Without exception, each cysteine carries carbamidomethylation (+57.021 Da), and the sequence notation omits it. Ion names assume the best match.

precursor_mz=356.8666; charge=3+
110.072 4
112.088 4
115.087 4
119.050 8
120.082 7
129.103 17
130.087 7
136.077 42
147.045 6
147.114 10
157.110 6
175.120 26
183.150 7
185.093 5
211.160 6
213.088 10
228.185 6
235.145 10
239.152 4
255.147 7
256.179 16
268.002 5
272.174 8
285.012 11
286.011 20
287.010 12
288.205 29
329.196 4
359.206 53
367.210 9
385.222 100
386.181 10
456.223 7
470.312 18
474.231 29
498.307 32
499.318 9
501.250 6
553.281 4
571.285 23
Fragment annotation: 175.120 = y1 | 272.174 = y2 | 359.206 = y3 | 474.231 = y4 | 571.285 = y5 | 256.179 = b2 | 385.222 = b3 | 498.307 = b4 | 157.110 = y1-H2O | 255.147 = y2-NH3 | 456.223 = y4-H2O | 553.281 = y5-H2O | 239.152 = b2-NH3 | 120.082 = b2-NH3^2+ | 367.210 = b3-H2O | 228.185 = a2 | 470.312 = a4 | 185.093 = SP internal | 213.088 = PD internal | 112.088 = imm(R-NH3)
Possible sequences:
1. RVELPDSPR: very strong
Formula: C45H77N15O15
Intensity explained: 62%
Backbone bonds with an ion: 7 of 8
Neutral mass: 1067.578 Da
Stretches of unproven order: R1-V2

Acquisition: Origin (species): Homo sapiens. The sample was digested using trypsin. Fragmentation method: HCD.